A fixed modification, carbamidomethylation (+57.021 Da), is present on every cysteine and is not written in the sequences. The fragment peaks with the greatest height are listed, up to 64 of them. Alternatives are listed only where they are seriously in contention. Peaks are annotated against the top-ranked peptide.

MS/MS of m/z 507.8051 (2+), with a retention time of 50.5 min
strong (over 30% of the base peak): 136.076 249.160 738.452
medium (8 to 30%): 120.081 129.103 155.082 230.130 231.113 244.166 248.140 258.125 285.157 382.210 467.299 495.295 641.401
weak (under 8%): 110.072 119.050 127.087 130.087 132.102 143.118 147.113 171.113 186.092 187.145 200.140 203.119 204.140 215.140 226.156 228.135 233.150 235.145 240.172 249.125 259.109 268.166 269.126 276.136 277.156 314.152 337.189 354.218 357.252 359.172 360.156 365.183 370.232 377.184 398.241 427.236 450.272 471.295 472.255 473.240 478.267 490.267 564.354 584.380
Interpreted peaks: 147.11 -> y1; 244.17 -> y2; 357.25 -> y3; 471.30 -> y4; 584.38 -> y5; 641.40 -> y6; 738.45 -> y7; 277.16 -> b2; 129.10 -> y1-H2O; 130.09 -> y1-NH3; 226.16 -> y2-H2O; 249.16 -> a2; 127.09 -> int(PG-CO); 143.12 -> int(GI-CO); 155.08 -> int(PG); 171.11 -> int(GI); 200.14 -> int(IN-CO); 228.14 -> int(IN); 268.17 -> int(LPG); 285.16 -> int(GIN); 382.21 -> int(PGIN); 398.24 -> int(GINL); 495.30 -> int(PGINL); 136.08 -> immonium Y
Candidates, best first:
* YLPGINLPK | 0.99
Modified residues: none
Molecular formula: C49H79N11O12
Calculated monoisotopic mass: 1013.5910 Da
Precursor mass error: +4.6 ppm
Intensity explained: 69%
Protein match: Glycerol-3-phosphate dehydrogenase [NAD(P)+] (gpsA, A0A0B7GXJ9)
Protein positions: 49-57
Precursor neutral mass: 1013.596 Da
Order not fixed by the main ion series: Y1-L2

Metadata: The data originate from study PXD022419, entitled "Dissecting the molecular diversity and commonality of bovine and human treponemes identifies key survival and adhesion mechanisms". Experimental condition: material: cell pellet. Enzyme: trypsin. The peptides were measured on Q Exactive.